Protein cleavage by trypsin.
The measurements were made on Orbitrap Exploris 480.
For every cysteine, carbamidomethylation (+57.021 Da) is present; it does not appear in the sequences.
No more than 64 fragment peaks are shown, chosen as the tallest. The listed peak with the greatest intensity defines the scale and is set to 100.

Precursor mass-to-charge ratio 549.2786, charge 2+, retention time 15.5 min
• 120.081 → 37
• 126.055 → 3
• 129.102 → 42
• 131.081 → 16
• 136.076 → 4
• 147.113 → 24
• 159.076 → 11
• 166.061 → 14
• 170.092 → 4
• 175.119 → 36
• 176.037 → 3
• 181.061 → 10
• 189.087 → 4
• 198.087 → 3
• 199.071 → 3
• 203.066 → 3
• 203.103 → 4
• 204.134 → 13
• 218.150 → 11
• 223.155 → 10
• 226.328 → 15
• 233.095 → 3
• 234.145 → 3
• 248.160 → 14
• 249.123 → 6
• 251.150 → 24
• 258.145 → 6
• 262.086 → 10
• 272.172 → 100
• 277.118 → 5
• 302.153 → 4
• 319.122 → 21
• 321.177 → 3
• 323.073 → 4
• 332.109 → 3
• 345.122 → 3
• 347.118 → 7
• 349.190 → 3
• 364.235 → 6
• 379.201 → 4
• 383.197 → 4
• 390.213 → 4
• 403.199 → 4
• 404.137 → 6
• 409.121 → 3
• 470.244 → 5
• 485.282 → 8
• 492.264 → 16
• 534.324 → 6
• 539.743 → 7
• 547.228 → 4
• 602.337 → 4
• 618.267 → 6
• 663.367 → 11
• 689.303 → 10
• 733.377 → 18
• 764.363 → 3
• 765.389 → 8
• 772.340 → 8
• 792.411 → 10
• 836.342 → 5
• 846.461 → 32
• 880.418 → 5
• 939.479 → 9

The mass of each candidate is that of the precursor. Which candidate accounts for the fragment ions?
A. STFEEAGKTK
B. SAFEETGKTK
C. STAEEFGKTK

The peptide is SAFEETGKTK (B). Counting the matched b and y ions gives 3 for A, 8 for B and 3 for C.

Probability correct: 0.99
Annotation: 147.113 y1, 248.160 y2, 534.324 y5, 663.367 y6, 792.411 y7, 939.479 y8, 470.244 y8(2+), 159.076 b2, 129.102 y1-H2O, 131.081 a2, 120.081 F immonium